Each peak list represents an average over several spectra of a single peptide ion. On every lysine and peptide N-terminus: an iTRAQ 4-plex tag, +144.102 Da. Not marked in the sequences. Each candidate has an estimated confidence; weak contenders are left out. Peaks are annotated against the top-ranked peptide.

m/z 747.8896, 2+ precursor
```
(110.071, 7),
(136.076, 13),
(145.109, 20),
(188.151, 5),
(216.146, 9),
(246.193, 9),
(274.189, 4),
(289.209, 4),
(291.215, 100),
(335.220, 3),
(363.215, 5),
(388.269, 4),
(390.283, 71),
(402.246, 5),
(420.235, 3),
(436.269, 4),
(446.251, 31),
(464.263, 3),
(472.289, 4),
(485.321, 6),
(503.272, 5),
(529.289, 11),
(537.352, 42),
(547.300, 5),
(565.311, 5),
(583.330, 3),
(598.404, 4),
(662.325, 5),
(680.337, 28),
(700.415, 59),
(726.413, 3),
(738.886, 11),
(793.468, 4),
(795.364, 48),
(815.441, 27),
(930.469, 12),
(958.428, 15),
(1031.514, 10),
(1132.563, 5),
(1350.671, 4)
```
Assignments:
imm(Y) 136.076
tag ion 145.109
a1 188.151
b1 216.146
y1-NH3 274.189
y1 291.215
a2 335.220
b2 363.215
y2 390.283
a3 436.269
b3-H2O 446.251
b3 464.263
y3 537.352
b4-H2O 547.300
b4 565.311
b5-H2O 662.325
b5 680.337
y4 700.415
precursor-H2O++ 738.886
b6 795.364
y5 815.441
y6 930.469
b7 958.428
y7 1031.514
y8 1132.563
Best candidate: AFTTDDYFVK - 0.99
Modified residues: only the fixed ones; Matched intensity: 88%; Cleavages seen: 9 of 9; From protein: Protein DOP1 homolog PFC0245c (PFC0245c, O97239); Species: Plasmodium falciparum; Residues the ladder does not order: none

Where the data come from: Species: Plasmodium falciparum. Ion dissociation was performed by HCD.